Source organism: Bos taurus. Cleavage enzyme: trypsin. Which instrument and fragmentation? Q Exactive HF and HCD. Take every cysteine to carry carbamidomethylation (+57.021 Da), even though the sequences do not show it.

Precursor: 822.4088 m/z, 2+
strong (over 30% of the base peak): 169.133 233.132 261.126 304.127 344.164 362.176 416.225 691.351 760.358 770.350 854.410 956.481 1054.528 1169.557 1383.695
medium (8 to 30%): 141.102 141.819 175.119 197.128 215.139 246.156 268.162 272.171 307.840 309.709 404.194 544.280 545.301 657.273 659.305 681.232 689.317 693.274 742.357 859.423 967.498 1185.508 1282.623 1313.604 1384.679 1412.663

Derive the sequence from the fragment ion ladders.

The precursor ion at m/z 822.4088 carries charge 2+, so its neutral mass is 1642.803 Da.

Start at 19.018 (water plus a proton) and follow the y series from the C-terminus:
y1 175.119: +156.101 = R
y? 416.225: +241.106 = an open gap
y? 544.280: +128.055 = Q
y? 691.351: +147.071 = F
y? 854.410: +163.059 = Y
y? 967.498: +113.088 = L/I
y? 1054.528: +87.030 = S
y? 1169.557: +115.029 = D
y? 1383.695: +214.138 = perhaps L/I + T (order unknown)
MH+ minus the last y ion: 260.12 = perhaps L/I + M(+15.99), or P + Y (order unknown)

b series, N-terminal end first, starting from the mass of a proton (1.007):
b2 261.126: +260.119 = perhaps L/I + M(+15.99), or P + Y (order unknown)
b3 362.176: +101.050 = T

b 362.176 plus y 1169.557 differs from the neutral mass plus two protons by 113.08 = L/I

These steps get as far as <gap 260.119>TLDSLYFQ<gap 241.106>R, leaving the gaps open. I and L are not distinguished.

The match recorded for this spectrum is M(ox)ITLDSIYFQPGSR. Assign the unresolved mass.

M(ox)I weighs 260.119, for the gap of 260.119.
PGS weighs 241.106, for the gap of 241.106.
The peptide's calculated mass is 1642.802 Da.

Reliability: high, 99%
Ions assigned:
| m/z | ion |
|---|---|
| 233.132 | a2 |
| 416.225 | y4 |
| 261.126 | b2 |
| 1169.557 | y10 |
| 854.410 | y7 |
| 1383.695 | y12 |
| 362.176 | b3 |
| 1054.528 | y9 |
| 691.351 | y6 |
| 344.164 | b3-H2O |
| 197.128 | b2-CH4SO |
| 175.119 | y1 |
| 967.498 | y8 |
| 544.280 | y5 |
| 659.305 | b6-H2O |
| 215.139 | int IT |
Probably mixed in: FNEEHIPDSPFVVPVASPSGDAR [z=3] - y2 246.156, y7 689.317, y8 760.358, b6 770.350, y9 859.423, y10 956.481